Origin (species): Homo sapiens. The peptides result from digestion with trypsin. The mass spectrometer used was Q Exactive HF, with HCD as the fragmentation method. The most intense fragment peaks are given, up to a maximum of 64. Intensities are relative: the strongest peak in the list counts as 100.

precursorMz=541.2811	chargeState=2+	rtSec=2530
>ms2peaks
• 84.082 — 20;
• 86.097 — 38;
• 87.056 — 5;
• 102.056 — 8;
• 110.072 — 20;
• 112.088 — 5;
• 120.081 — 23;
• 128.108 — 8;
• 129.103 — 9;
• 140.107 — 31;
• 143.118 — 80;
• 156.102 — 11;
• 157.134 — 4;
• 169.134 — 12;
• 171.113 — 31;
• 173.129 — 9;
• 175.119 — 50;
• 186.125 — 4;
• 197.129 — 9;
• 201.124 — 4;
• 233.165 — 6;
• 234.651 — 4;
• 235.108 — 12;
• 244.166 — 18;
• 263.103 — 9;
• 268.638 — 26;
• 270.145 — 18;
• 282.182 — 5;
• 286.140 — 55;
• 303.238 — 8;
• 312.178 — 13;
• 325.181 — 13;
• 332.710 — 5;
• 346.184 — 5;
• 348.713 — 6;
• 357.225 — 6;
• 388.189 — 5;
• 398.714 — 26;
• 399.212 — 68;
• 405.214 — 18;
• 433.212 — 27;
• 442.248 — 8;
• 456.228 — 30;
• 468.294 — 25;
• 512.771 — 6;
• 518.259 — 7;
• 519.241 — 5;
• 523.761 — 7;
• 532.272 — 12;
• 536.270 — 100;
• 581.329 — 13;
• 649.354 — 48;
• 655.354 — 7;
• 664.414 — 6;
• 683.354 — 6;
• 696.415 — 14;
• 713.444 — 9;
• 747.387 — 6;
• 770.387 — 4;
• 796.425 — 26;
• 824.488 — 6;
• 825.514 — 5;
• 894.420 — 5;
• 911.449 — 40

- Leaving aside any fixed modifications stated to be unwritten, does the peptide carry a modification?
  None.

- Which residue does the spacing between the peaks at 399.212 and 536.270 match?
  The gap equals 137.058 and corresponds to histidine (H), which has a residue mass of 137.059.

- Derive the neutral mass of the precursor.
  Taking the proton mass 1.00728 off the m/z and then multiplying by 2 gives 1080.548 Da.

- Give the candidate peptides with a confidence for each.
  GLDFLHSHR, confident

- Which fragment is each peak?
  86.097: imm. L/I
110.072: imm. H
112.088: imm. R-17
120.081: imm. F
143.118: a2
171.113: b2
175.119: y1
235.108: int DF-28
263.103: int DF
268.638: y4^2+
286.140: b3
312.178: y2
325.181: y5^2+
398.714: y6^2+
399.212: y3
405.214: a4
433.212: b4
456.228: y7^2+
512.771: y8^2+
518.259: y4-18
519.241: y4-17
532.272: prec-18^2+
536.270: y4
649.354: y5
655.354: a6
683.354: b6
770.387: b7
796.425: y6
894.420: y7-17
911.449: y7

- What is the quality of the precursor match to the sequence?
  Expected m/z 541.2805; deviation +1.1 ppm.

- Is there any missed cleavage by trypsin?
  No missed cleavages.

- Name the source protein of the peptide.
  Cyclin-dependent kinase 6 (CDK6, Q00534), residues 132 to 140.

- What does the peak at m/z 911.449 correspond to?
  The identity of the m/z 911.449 peak is y7: the last 7 residues (DFLHSHR), charge 1+.